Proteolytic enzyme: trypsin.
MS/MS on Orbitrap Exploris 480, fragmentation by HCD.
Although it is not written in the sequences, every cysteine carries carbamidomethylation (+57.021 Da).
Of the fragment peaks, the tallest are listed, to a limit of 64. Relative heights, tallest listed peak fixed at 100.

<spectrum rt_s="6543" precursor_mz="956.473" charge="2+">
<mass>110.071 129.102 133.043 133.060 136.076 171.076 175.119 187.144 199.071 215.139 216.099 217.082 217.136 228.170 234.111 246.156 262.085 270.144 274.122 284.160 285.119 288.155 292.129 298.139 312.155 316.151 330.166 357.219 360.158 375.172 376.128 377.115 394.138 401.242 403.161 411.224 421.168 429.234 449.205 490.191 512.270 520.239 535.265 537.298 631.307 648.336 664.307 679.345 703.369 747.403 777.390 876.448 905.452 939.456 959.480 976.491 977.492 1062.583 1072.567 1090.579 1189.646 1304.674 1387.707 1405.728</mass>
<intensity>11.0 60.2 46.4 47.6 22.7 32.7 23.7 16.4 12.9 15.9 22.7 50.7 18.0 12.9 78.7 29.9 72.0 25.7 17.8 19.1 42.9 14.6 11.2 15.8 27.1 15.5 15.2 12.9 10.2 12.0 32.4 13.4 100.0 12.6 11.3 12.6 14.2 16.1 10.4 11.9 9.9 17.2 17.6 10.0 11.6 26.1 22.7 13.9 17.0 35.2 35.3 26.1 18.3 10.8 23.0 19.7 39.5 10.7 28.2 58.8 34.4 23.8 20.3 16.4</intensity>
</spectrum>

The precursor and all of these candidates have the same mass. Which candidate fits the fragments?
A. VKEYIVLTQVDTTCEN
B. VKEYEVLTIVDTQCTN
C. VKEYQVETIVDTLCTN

VKEYQVETIVDTLCTN, listed as C. Per candidate, the matched b and y ions number 3 for A, 5 for B and 14 for C.

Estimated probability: 99%
Fragment assignments: 133.043: imm. C(cam), 133.060: y1, 136.076: imm. Y, 187.144: int(TI-CO), 215.139: int(TI), 216.099: y2-H2O, 217.082: y2-NH3, 228.170: b2, 234.111: y2, 262.085: int(CT), 274.122: int(LC), 292.129: int(YQ), 298.139: int(VDT-H2O), 312.155: int(VET-H2O), 316.151: int(VDT), 330.166: int(VET), 357.219: b3, 375.172: int(TLC), 376.128: y3-H2O, 377.115: y3-NH3, 394.138: y3, 403.161: int(EYQ-H2O), 421.168: int(EYQ), 429.234: int(TIVD), 490.191: y4-NH3, 520.239: int(EYQV), 631.307: b5-NH3, 648.336: b5, 703.369: b12^2+, 747.403: b6, 876.448: b7, 959.480: b8-H2O, 977.492: b8, 1062.583: a9, 1072.567: b9-H2O, 1090.579: b9, 1189.646: b10, 1304.674: b11, 1387.707: b12-H2O, 1405.728: b12